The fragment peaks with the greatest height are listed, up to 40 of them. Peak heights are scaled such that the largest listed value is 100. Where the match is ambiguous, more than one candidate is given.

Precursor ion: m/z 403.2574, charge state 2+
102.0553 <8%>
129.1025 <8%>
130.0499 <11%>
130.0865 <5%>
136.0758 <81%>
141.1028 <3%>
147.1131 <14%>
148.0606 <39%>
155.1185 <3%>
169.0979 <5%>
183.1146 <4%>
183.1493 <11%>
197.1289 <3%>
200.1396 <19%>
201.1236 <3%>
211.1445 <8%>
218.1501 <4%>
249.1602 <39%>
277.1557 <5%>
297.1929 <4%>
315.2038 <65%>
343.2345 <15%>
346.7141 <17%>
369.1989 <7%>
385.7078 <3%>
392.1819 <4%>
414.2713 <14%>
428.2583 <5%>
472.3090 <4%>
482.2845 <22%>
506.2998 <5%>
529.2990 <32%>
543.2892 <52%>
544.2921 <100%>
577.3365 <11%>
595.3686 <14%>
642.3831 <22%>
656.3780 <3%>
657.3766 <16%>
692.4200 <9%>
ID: LPIIGHR
Probability correct: 65%
Not ruled out: none in contention
Neutral mass: 804.500 Da
Marked peaks: 183.1493 = a2; 211.1445 = b2; 346.7141 = y6²⁺; 369.1989 = y3; 482.2845 = y4; 595.3686 = y5; 692.4200 = y6

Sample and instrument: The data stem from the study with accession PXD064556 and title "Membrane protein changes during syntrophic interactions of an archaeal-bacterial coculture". The study covers Nitratidesulfovibrio vulgaris str. Hildenborough and Methanococcus maripaludis S2. Sample details: treatment: monoculture; material: whole cells; medium: CCMA medium, anaerobic, 37 °C; time: stationary phase. The proteins were cleaved with trypsin. Instrument = Orbitrap Exploris 480; fragmentation = HCD.